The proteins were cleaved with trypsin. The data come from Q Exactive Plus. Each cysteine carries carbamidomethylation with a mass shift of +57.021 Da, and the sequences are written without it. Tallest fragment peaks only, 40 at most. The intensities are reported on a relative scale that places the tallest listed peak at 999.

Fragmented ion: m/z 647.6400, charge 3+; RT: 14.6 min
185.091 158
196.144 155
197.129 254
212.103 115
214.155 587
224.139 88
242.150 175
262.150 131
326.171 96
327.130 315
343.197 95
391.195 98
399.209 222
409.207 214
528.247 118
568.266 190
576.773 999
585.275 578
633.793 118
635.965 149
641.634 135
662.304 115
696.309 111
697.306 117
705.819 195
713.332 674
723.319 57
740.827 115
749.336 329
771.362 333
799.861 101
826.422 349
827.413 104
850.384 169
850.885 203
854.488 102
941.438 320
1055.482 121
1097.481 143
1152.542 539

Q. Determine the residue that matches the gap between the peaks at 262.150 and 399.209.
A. Observed 137.059, residue mass 137.059, matched to histidine (H).

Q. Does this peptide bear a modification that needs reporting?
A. Modifications to report: none.

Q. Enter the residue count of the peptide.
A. 18 residues long.

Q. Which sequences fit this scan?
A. QLTTSSGNPNDIQGEHSR
Reliability: 99%
Other candidates: none

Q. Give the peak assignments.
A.
262.150: y_2
399.209: y_3
528.247: y_4
585.275: y_5
713.332: y_6
826.422: y_7
941.438: y_8
1055.482: y_9
1152.542: y_10
576.773: y_10++
633.793: y_11++
662.304: y_12++
705.819: y_13++
749.336: y_14++
799.861: y_15++
850.384: y_16++
242.150: b_2
343.197: b_3
696.309: y_6-NH3
568.266: y_10-NH3++
697.306: y_13-NH3++
740.827: y_14-NH3++
224.139: b_2-H2O
326.171: b_3-NH3
771.362: b_8-H2O
1097.481: b_11-H2O
214.155: a_2
641.634: precursor-H2O+++
212.103: NP internal
327.130: PND internal
850.885: y_16++ iso1

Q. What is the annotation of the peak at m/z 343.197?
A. For m/z 343.197, the assignment is b_3: the first 3 residues (QLT), charge 1+.

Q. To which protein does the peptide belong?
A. Vitellogenin (NEZAVI_LOCUS272, A0A9P0H0L1), residues 1755 to 1772.

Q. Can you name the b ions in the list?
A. b2 and b3.